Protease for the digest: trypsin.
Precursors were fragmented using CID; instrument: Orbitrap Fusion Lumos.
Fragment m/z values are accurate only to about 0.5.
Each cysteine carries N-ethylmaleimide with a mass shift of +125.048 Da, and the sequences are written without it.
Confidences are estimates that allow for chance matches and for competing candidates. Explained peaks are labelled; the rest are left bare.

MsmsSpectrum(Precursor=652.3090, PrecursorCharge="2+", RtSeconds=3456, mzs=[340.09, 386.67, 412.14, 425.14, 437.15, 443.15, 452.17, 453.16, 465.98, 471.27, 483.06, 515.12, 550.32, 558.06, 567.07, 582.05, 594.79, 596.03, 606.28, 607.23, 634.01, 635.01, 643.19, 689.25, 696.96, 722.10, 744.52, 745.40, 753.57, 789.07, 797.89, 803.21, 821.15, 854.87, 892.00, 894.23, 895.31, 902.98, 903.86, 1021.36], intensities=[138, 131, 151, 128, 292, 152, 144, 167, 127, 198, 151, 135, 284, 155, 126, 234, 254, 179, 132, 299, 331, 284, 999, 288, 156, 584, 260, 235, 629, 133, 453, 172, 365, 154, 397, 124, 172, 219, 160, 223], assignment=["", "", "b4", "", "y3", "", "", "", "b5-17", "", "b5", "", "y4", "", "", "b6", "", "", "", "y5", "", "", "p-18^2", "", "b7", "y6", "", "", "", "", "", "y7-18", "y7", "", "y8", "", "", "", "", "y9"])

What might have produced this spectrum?
NPAEAVDGLMMR
Probability: 0.99
Alternative assignments: none close

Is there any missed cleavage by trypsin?
The peptide contains none.